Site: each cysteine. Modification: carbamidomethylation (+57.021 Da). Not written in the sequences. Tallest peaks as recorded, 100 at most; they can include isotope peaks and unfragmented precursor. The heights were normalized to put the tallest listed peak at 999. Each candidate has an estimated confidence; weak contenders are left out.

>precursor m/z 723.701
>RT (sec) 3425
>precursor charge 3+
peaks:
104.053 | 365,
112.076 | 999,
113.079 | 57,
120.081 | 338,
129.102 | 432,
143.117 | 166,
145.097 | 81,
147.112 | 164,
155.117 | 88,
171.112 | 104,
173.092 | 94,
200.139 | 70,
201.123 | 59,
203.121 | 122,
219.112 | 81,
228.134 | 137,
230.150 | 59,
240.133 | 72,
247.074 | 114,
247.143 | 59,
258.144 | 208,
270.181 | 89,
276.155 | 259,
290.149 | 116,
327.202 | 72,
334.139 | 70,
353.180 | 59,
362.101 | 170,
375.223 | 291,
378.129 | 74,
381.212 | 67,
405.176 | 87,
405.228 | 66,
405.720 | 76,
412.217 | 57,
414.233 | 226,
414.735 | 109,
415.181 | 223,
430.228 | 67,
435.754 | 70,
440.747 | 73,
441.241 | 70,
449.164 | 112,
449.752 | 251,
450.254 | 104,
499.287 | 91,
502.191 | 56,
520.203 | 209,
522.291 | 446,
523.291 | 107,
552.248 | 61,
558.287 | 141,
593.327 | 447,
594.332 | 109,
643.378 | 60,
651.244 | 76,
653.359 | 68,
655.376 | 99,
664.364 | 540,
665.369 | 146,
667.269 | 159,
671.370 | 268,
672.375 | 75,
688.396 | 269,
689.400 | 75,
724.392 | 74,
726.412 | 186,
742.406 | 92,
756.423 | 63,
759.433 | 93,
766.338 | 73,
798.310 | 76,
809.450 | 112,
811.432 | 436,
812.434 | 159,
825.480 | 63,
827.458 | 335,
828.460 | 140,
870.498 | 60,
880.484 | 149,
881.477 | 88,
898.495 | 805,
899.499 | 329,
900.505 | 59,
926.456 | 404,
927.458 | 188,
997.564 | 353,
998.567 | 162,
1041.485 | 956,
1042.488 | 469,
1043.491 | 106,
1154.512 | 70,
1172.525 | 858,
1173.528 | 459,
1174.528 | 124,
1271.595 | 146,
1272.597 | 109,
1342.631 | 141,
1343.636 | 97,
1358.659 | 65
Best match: ATKEQLK[+27.9949]AVMDDFAAFVEK
Confidence: 90%
Also possible: none close
Chemical formula: C97H153N23O31S | Intensity explained: 80%
Assigned peaks:
y1	147.112
y2	276.155
y3	375.223
y4	522.291
y5	593.327
y6	664.364
y7	811.432
y8	926.456
y9	1041.485
y10	1172.525
y11	1271.595
y12	1342.631
b2	173.092
b4	430.228
b5	558.287
b6	671.370
b7	827.458
b7 2+	414.233
b8	898.495
b8 2+	449.752
b9	997.564
b9 2+	499.287
b12	1358.659
y1-H2O	129.102
y2-H2O	258.144
y10-H2O	1154.512
b4-H2O	412.217
b6-H2O	653.359
b7-H2O	809.450
b7-H2O 2+	405.228
b7-NH3 2+	405.720
b8-H2O	880.484
b8-H2O 2+	440.747
b8-NH3 2+	441.241
a2	145.097
a6	643.378
a8	870.498
internal AV-CO	143.117
internal AV	171.112
internal K[+27.9949]A-CO	200.139
internal FA	219.112
internal K[+27.9949]A	228.134
internal TK	230.150
internal MD	247.074
internal FV	247.143
internal LK[+27.9949]	270.181
internal FAA	290.149
internal K[+27.9949]AV	327.202
internal DFA	334.139
internal MDD	362.101
internal DDF	378.129
internal DFAA	405.176
internal DDFA	449.164
Imm-M	104.053
Imm-F	120.081
b7 2+ 13C	414.735
b8 2+ 13C	450.254
y4 13C	523.291
y5 13C	594.332
y6 13C	665.369
b6 13C	672.375
y7 13C	812.434
b7 13C	828.460
b8 13C	899.499
b8 13C2	900.505
y8 13C	927.458
b9 13C	998.567
y9 13C	1042.488
y9 13C2	1043.491
y10 13C	1173.528
y10 13C2	1174.528
y11 13C	1272.597
y12 13C	1343.636

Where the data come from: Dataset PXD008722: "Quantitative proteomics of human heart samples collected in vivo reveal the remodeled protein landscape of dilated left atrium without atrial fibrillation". This sample is of Homo sapiens origin. Recorded for this sample: material: right atrium biopsy; clinical group: mitral valve regurgitation; fraction: 3. Digestion protease: trypsin. Spectra from Q Exactive, fragmentation method HCD.